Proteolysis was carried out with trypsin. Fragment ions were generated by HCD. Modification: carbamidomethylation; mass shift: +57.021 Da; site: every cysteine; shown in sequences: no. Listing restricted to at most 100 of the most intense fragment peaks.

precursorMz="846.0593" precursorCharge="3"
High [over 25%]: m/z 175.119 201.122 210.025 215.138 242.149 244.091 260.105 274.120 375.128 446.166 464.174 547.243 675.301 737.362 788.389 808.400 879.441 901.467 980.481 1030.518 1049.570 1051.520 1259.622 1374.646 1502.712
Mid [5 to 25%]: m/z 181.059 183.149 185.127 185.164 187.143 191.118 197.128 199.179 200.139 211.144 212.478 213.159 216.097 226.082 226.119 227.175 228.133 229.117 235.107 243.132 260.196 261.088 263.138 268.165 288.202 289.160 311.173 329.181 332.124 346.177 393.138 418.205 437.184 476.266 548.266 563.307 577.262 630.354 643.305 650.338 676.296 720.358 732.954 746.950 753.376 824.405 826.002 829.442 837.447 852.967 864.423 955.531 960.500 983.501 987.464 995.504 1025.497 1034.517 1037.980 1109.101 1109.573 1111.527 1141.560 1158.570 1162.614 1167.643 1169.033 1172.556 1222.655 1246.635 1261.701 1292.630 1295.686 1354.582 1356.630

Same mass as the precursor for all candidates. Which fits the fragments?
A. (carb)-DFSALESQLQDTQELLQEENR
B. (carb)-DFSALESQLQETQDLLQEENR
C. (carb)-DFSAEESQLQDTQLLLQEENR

Choice A, (carb)-DFSALESQLQDTQELLQEENR.

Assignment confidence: very high, 99%
Peak identities: y1 at 175.12, int. AL at 185.13, int. LL-CO at 199.18, int. LE-CO at 215.14, int. SQ at 216.10, int. LL at 227.18, int. FS at 235.11, int. QL at 242.15, int. LE at 243.13, int. QD at 244.09, y2 at 289.16, int. SQL-H2O at 311.17, int. SQL at 329.18, b3-H2O at 375.13, b3 at 393.14, y3 at 418.21, b4-H2O at 446.17, b4 at 464.17, y4 at 547.24, b5 at 577.26, y5 at 675.30, y6 at 788.39, y13^2 at 808.40, y7 at 901.47, y16^2 at 980.48, y8 at 1030.52, y9-NH3 at 1141.56, y9 at 1158.57, y10 at 1259.62, y11-H2O at 1356.63, y11 at 1374.65, y12 at 1502.71